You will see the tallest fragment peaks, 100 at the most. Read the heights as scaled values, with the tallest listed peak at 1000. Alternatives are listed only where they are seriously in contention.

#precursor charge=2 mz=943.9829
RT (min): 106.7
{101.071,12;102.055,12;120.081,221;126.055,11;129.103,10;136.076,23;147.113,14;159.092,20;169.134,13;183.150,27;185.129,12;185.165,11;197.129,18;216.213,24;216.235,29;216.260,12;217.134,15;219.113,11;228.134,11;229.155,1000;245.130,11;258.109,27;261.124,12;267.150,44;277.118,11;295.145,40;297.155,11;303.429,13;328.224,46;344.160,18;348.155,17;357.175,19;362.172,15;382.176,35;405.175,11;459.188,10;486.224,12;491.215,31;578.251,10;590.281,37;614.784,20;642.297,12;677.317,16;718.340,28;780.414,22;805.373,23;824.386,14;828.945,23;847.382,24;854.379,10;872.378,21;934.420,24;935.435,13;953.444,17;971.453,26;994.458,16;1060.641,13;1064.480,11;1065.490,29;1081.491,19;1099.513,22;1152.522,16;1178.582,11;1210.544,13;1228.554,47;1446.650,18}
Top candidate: FFSPYTEVQEFAIVPL
Conf.: high, 99%
Alternatives: nothing close
Formula: C93H131N17O25; Precursor error: +0.6 ppm; Cleavages seen: 10 of 15; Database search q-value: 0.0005; Organism: Mus musculus; Precursor neutral mass: 1885.951 Da; Order not fixed by the main ion series: P4-Y5, T6-E7, F11-A12, P15-L16
Annotated peaks: immonium Q at 101.071, immonium E at 102.055, immonium F at 120.081, immonium Y at 136.076, internal-VP-CO at 169.134, internal-AI at 185.129, internal-VP at 197.129, internal-FA at 219.113, internal-VQ at 228.134, y2 at 229.155, internal-QE at 258.109, internal-PY at 261.124, a2 at 267.150, internal-EF at 277.118, b2 at 295.145, y3 at 328.224, internal-PYT-H2O at 344.160, internal-SPY at 348.155, internal-EVQ at 357.175, internal-PYT at 362.172, b3 at 382.176, internal-QEF at 405.175, internal-PYTE at 491.215, internal-PYTEV at 590.281, b5 at 642.297, internal-PYTEVQ at 718.340, b7-H2O at 854.379, b7 at 872.378, b8-H2O at 953.444, b8 at 971.453, b9-H2O at 1081.491, b9 at 1099.513, b10-H2O at 1210.544, b10 at 1228.554, b12 at 1446.650

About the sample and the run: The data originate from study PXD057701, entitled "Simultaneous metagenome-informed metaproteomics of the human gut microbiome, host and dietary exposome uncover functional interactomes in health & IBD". The study covers Homo sapiens and Mus musculus. Digestion protease: trypsin. Ion dissociation was performed by HCD.